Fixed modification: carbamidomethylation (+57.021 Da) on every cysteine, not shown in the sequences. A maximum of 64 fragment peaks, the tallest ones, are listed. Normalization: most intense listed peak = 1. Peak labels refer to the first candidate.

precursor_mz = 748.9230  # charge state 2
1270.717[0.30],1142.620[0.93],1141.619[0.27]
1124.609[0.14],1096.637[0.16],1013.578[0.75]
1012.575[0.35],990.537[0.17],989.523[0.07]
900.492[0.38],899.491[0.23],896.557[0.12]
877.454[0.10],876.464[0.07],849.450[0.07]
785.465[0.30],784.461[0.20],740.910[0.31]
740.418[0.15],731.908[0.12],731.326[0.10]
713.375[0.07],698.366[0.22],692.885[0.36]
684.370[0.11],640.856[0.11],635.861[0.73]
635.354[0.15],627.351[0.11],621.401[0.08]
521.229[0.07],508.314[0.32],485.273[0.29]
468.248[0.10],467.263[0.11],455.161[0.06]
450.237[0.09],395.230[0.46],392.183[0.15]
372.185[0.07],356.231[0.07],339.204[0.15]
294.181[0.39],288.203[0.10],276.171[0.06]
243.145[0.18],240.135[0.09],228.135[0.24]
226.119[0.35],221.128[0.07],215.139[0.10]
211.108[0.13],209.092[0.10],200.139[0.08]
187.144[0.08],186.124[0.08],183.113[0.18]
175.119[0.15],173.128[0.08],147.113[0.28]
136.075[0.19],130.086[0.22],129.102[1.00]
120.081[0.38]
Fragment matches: immonium F 120.081 | y1-H2O 129.102 | y1-NH3 130.086 | immonium Y 136.075 | y1 147.113 | a2 200.139 | b2-NH3 211.108 | b2 228.135 | y2-H2O 276.171 | y2 294.181 | b3-NH3 339.204 | b3 356.231 | internal LDY 392.183 | y3 395.230 | b4-H2O 467.263 | b4-NH3 468.248 | b4 485.273 | y4 508.314 | internal ELDY 521.229 | y5 621.401 | y10^2+ 635.354 | p-NH3^2+ 740.418 | y6 784.461 | y7 899.491 | b8 989.523 | y8 1012.575 | y9 1141.619
Suggested sequence: LNKELDYILTFK
Certainty: near certain, 99%
Other candidates: none close
PTMs: none
Cleavages seen: 10 of 11
Order not shown by the fragments: L1-N2

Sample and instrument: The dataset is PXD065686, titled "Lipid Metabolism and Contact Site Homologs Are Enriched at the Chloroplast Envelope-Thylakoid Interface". The biological source of the sample is Lathyrus oleraceus. Sample details: material: chloroplast membrane fraction; extract: sucrose gradient membrane fraction, in-gel tryptic digest. The digestion used trypsin. The measurements were made on Orbitrap Eclipse.